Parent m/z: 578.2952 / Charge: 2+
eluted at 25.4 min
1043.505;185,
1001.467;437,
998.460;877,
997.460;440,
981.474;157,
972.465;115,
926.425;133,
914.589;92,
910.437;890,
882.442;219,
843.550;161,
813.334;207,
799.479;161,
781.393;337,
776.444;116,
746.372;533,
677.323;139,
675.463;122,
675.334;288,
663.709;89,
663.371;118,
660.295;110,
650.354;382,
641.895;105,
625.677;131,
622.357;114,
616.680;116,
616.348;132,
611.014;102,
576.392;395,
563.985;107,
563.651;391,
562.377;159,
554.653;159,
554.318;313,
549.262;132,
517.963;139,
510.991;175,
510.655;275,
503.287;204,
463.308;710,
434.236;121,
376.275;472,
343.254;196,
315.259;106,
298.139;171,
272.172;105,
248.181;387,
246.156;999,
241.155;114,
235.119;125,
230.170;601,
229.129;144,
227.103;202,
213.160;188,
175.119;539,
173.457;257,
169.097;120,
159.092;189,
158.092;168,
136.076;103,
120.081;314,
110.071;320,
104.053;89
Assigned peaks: 175.119 -> y1+, 246.156 -> y2+, 813.334 -> y6+, 343.254 -> b1+, 503.287 -> b2+, 650.354 -> b3+, 781.393 -> b4+, 910.437 -> b5+, 981.474 -> b6+, 158.092 -> y1-NH3+, 229.129 -> y2-NH3+, 315.259 -> a1+, 622.357 -> a3+, 882.442 -> a5+, 104.053 -> imm M, 120.081 -> imm F, 230.170 -> cleaved tag
Peptide call: (tmt)-LC(cam)FMEAR
Match probability: 0.99
Also possible: none found
Calculated mass: 1154.5779 Da
Precursor error: -1.8 ppm
Explained intensity: 35%
Cleavages seen: 6 of 6
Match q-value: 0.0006
Protein match: KIF-binding protein (KIFBP, Q96EK5)
Protein's organism: Homo sapiens
Precursor neutral mass: 1154.576 Da
Residues the ladder does not order: none

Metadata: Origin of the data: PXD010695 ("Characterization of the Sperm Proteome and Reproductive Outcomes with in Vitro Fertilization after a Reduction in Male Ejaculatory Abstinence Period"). Derived from Homo sapiens. Sperm proteins digested with trypsin; label-free LC-MS/MS proteomics and analysis of lysine modifications (trimethyl, butyryl, propionyl, malonyl). Digest: trypsin. For these measurements the instrument was Orbitrap Fusion and fragmentation was done by HCD.